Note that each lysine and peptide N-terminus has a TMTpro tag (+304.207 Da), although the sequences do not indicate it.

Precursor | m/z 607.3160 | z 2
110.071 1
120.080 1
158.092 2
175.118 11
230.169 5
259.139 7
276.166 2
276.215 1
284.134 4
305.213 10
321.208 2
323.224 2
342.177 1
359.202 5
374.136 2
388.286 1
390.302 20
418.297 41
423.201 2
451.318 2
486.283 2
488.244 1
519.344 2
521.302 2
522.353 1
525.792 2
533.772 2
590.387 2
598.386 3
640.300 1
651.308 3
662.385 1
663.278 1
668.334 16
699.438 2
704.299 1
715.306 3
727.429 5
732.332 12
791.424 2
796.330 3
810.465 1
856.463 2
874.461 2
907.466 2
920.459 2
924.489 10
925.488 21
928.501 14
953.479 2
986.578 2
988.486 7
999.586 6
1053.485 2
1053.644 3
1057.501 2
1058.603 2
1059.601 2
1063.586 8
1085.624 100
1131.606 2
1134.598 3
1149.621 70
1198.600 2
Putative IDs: {"IPM[+15.9949]EM[+15.9949]TR": "99%"}
Modified residues: oxidation on M3 and oxidation on M5 | Elemental formula: C44[13C]7H89N11[15N]2O16S2 | Error: +0.6 ppm | Backbone bonds with an ion: 5 of 6 | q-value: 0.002 | From protein: Large ribosomal subunit protein uL23m (Mrpl23, O35972) | Residues: 44-50 | Taxon: Mus musculus | Neutral mass: 1212.617 Da | Residues the ladder does not order: P2-M3
Matched peaks: {"y1": 175.118, "y2": 276.166, "y3": 423.201, "y6": 796.330, "b1": 418.297, "b3": 662.385, "b4": 791.424, "y1-NH3": 158.092, "y2-NH3": 259.139, "y3-CH4SO": 359.202, "y4-CH4SO": 488.244, "y6-CH4SO": 732.332, "b3-CH4SO": 598.386, "b4-CH4SO": 727.429, "b5-CH4SO": 874.461, "b5-H2O": 920.459, "a1": 390.302, "internal-PM[+15.9949]E": 374.136, "cleaved tag": 305.213}

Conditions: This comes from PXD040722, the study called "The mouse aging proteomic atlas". Biological source: Mus musculus. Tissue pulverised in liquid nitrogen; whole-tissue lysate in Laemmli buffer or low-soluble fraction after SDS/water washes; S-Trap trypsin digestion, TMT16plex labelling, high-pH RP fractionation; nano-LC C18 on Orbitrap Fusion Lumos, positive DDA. The sample: strain: C57BL/6J; genotype: wild type; mixed in run: ages 6, 15, 24 and 30 months. Peptides were produced with trypsin as the protease. For these measurements the instrument was Orbitrap Fusion Lumos.